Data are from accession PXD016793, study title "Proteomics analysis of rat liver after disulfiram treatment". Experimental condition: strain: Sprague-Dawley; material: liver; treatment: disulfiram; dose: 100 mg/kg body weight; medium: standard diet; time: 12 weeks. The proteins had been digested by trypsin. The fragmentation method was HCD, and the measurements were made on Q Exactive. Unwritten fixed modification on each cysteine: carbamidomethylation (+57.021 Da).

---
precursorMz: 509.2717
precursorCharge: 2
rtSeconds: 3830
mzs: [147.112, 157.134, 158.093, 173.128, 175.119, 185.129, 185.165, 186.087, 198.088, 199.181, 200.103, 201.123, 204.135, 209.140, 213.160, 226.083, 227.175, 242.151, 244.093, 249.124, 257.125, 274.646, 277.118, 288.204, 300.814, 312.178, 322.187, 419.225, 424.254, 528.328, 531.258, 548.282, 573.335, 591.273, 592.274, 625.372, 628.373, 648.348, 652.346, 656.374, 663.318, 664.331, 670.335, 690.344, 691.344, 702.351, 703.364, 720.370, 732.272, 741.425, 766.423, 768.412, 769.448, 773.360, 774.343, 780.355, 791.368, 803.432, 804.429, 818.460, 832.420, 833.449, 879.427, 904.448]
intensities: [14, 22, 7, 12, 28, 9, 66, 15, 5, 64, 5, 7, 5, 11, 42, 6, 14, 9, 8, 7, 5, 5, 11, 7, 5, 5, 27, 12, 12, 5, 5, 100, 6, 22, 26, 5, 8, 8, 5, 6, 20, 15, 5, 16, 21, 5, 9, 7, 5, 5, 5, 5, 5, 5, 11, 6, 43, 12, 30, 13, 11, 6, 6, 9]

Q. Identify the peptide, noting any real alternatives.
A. IIQDPEFR
Probability: 0.99
Other contenders: n/a

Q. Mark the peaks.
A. y1-NH3 (158.093) | y1 (175.119) | a2 (199.181) | b2 (227.175) | y4²⁺ (274.646) | y2 (322.187) | y4-NH3 (531.258) | y4 (548.282) | y6-H2O (773.360) | y6-NH3 (774.343) | y6 (791.368) | y7 (904.448)